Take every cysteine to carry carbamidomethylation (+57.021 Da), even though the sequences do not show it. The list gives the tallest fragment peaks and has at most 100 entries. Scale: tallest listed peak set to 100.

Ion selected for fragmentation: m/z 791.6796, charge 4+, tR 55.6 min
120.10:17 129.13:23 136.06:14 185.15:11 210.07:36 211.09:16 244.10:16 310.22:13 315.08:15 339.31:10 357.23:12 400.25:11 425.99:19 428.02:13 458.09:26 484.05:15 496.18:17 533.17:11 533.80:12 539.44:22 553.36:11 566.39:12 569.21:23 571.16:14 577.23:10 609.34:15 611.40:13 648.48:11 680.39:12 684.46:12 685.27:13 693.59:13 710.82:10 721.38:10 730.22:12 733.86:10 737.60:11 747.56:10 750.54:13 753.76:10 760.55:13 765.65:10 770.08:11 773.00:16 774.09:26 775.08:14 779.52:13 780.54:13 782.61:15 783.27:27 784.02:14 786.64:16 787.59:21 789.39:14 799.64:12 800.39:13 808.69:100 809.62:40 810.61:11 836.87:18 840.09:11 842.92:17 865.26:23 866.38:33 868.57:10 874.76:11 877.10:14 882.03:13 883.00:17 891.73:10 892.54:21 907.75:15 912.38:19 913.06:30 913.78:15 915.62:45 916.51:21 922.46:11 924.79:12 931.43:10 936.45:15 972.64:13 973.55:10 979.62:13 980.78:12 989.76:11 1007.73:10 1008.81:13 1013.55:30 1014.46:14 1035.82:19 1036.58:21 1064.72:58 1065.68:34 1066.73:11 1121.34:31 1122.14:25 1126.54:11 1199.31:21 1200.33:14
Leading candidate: IAGDAPLQGVLGGALTIPCHVHYLRPPPSR via the M+1 peak
Posterior probability: 80%
Other candidates: IAGDAPLQ(+0.98)GVLGGALTIPCHVHYLRPPPSR (confidence 5%)
Source protein: Brevican core protein (BCAN, Q96GW7) | Species: Homo sapiens
Fragment ions (top candidate): 136.06 = immonium Y, 185.15 = b2, 357.23 = b4, 553.36 = y5, 808.69 = y13++, 915.62 = y15++, 922.46 = b10, 1007.73 = y17++, 1064.72 = y19++, 1121.34 = y20++, 1199.31 = y22++

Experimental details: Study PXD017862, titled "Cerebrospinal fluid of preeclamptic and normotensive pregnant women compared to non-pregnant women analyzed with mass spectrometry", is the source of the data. The sample material stems from Homo sapiens. Sample conditions: material: cerebrospinal fluid; clinical group: non-pregnant. The protein sample was treated with trypsin for digestion. Instrument and fragmentation method: Orbitrap Fusion Lumos, HCD. Fragment masses are of low resolution, good to about 0.5 m/z.